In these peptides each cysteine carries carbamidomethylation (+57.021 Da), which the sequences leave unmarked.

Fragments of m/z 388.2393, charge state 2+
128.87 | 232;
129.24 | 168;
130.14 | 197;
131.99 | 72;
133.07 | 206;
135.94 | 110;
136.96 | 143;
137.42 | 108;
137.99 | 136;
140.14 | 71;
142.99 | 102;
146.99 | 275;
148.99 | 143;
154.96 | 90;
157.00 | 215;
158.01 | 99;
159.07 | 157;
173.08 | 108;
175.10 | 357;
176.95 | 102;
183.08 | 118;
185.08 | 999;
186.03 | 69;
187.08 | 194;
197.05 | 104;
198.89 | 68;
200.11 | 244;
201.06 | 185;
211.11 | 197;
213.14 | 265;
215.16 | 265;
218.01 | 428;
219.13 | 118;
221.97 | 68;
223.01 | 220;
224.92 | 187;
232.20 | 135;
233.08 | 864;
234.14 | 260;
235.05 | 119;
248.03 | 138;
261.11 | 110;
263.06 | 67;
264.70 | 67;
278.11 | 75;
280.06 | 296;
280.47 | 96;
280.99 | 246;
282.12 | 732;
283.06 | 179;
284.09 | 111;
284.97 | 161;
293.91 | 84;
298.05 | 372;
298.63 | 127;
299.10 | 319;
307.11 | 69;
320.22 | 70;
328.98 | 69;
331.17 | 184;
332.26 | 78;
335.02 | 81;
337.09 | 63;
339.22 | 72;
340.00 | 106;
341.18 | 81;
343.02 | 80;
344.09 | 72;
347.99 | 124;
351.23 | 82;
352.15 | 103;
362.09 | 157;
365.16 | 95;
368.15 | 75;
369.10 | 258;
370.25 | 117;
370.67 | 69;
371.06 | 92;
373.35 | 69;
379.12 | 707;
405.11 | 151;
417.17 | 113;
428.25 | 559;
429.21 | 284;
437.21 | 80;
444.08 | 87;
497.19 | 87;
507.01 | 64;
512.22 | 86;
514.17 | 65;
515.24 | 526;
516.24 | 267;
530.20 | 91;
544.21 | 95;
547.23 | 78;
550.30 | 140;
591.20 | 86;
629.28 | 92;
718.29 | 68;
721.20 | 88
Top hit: FISPLAK (probable)
Formula: C38H62N8O9 | Theoretical neutral mass: 774.4640 Da | Backbone bonds with an ion: 5 of 6 | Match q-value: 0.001 | Protein's organism: Trichodesmium erythraeum | Order taken from the database: F1-I2
Fragment matches: 146.99 is y1 | 218.01 is y2 | 331.17 is y3 | 428.25 is y4 | 515.24 is y5 | 261.11 is b2 | 347.99 is b3 | 629.28 is b6 | 233.08 is a2 | 320.22 is a3 | 379.12 is prec-H2O 2+

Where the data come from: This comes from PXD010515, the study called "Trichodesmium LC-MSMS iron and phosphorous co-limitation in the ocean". organism=Trichodesmium erythraeum IMS101. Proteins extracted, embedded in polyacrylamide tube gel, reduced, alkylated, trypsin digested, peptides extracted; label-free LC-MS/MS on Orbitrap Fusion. Conditions of this sample: strain: IMS101. The protease used was trypsin. The measurements were made on Orbitrap Fusion. Fragment tolerance: 0.5 m/z.